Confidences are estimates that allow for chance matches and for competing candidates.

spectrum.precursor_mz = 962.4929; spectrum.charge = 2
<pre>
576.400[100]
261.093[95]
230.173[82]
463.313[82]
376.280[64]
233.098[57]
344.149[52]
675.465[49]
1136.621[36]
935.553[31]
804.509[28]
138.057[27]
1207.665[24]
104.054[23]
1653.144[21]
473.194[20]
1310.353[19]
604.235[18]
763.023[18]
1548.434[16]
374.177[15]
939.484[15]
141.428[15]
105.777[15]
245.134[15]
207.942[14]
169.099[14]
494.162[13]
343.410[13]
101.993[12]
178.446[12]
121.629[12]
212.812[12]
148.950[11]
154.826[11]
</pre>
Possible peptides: {"MEIDDLASNMEVISK[TMT6plex]": "confident"}
Mods: a TMT 6/10/11-plex tag on K15; Elemental formula: C78[13C]4H139N18[15N]O29S2; Monoisotopic mass: 1922.9532 Da; Precursor mass error: +9.4 ppm; Share of listed intensity explained: 73%; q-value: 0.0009
Annotation: 376.280 [y1 +K[TMT6plex]] | 463.313 [y2 +S] | 576.400 [y3 +I] | 675.465 [y4 +V] | 804.509 [y5 +E] | 935.553 [y6 +M] | 1136.621 [y8 +SN] | 1207.665 [y9 +A] | 261.093 [b2 +ME] | 374.177 [b3 +I] | 604.235 [b5 +DD] | 233.098 [a2] | 344.149 [internal-IDD] | 473.194 [internal-EIDD] | 104.054 [imm M] | 230.173 [tag ion]

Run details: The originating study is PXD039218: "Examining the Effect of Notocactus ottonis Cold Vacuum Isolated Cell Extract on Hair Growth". Sample conditions: organism: Mus musculus; material: skin; treatment: vehicle (propylene glycol, ethanol, water); time: 1 week; fraction: 4. Digestion was done with trypsin. Instrument: Q Exactive, HCD.